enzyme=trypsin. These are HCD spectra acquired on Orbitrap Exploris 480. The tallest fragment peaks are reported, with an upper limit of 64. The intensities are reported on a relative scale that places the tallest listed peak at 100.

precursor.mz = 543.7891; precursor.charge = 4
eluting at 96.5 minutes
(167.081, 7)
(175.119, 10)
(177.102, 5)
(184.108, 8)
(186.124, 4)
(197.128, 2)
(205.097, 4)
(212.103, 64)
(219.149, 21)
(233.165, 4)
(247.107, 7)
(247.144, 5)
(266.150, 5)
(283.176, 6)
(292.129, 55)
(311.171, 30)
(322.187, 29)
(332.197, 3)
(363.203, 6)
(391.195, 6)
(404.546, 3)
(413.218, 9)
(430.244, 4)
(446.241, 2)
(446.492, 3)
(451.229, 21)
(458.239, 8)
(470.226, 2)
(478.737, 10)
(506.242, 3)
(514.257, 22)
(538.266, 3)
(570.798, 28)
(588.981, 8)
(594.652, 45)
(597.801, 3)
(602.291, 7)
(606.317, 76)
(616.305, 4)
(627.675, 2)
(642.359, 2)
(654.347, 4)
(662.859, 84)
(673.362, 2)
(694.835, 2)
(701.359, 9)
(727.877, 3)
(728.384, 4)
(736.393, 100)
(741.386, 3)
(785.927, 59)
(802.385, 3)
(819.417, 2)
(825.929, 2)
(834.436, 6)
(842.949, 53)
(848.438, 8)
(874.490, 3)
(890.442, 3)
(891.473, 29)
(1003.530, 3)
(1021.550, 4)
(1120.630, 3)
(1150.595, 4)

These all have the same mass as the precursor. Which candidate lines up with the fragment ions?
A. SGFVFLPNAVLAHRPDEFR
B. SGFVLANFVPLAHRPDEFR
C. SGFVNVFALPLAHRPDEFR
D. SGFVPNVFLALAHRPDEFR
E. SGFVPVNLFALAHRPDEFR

Answer D: SGFVPNVFLALAHRPDEFR. How many b and y ions match? 13 for A, 14 for B, 13 for C, 20 for D and 17 for E.

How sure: near certain
Explained peaks:
175.12: y1 +R
322.19: y2 +F
451.23: y3 +E
819.42: y6 +RPD
478.74: y7 2+ +H
514.26: y8 2+ +A
570.80: y9 2+ +L
606.32: y10 2+ +A
404.55: y10 3+
662.86: y11 2+ +L
736.39: y12 2+ +F
785.93: y13 2+ +V
842.95: y14 2+ +N
891.47: y15 2+ +P
594.65: y15 3+
627.68: y16 3+ +V
292.13: b3 +SGF
391.20: b4 +V
602.29: b6 +PN
701.36: b7 +V
802.39: y6-NH3
470.23: y7-NH3 2+
597.80: y10-NH3 2+
654.35: y11-NH3 2+
727.88: y12-NH3 2+
834.44: y14-NH3 2+
363.20: a4
673.36: a7
177.10: internal-GF-CO
184.11: internal-PN-CO
197.13: internal-VP
205.10: internal-GF
212.10: internal-PN
219.15: internal-FV-CO
247.14: internal-FV
311.17: internal-VPN
332.20: internal-FLA
458.24: internal-FVPN
642.36: internal-PNVFLA
728.38: y12-NH3 2+ isotope